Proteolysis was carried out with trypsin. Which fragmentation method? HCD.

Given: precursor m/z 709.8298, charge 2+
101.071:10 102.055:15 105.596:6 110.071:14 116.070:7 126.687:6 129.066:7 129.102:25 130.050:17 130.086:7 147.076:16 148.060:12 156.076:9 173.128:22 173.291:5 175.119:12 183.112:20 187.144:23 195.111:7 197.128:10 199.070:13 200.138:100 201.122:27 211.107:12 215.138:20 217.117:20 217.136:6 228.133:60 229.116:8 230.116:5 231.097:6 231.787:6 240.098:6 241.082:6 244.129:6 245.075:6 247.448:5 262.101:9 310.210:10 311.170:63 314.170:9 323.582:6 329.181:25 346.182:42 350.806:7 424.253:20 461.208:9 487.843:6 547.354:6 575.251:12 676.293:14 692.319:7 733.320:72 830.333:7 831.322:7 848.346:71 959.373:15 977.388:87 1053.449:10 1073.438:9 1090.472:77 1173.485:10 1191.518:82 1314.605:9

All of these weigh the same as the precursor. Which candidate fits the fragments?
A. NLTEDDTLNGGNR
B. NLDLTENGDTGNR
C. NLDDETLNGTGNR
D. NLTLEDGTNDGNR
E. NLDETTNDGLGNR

Best fit: D

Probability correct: 99%
Assigned peaks: 175.119 [y(1) +R], 346.182 [y(3) +GN], 461.208 [y(4) +D], 575.251 [y(5) +N], 676.293 [y(6) +T], 733.320 [y(7) +G], 848.346 [y(8) +D], 977.388 [y(9) +E], 1090.472 [y(10) +L], 1191.518 [y(11) +T], 228.133 [b(2) +NL], 329.181 [b(3) +T], 830.333 [y(8)-H2O], 831.322 [y(8)-NH3], 959.373 [y(9)-H2O], 1073.438 [y(10)-NH3], 211.107 [b(2)-NH3], 311.170 [b(3)-H2O], 424.253 [b(4)-H2O], 200.138 [a(2)], 187.144 [internal LT-CO], 197.128 [internal LT-H2O], 215.138 [internal LT], 245.075 [internal ED], 102.055 [imm. E]